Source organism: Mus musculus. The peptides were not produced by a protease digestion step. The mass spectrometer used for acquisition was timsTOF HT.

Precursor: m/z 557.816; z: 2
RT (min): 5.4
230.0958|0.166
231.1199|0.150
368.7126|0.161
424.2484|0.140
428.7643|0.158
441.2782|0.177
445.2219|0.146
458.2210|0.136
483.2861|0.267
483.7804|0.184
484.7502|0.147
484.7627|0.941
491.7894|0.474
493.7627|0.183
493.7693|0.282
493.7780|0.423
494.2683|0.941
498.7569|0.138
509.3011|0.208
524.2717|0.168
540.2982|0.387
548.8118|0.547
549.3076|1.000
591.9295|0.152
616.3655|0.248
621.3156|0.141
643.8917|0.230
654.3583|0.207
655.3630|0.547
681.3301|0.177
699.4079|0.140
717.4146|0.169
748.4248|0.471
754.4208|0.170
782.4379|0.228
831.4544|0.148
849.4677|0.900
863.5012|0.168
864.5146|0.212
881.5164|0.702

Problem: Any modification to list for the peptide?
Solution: No, none.

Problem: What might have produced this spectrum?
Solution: KHTSSLKVTN (very high)

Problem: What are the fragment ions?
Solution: [(549.3076, "parent-NH3²⁺"), (484.7627, "y9-H2O²⁺"), (849.4677, "y8"), (881.5164, "b8"), (548.8118, "parent-H2O²⁺"), (491.7894, "b9²⁺"), (748.4248, "y7"), (493.7693, "y9²⁺"), (654.3583, "b6"), (863.5012, "b8-H2O"), (831.4544, "y8-H2O")]

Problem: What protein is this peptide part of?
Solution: Delta-1-pyrroline-5-carboxylate dehydrogenase, mitochondrial (Aldh4a1, Q8CHT0), residues 24 to 33.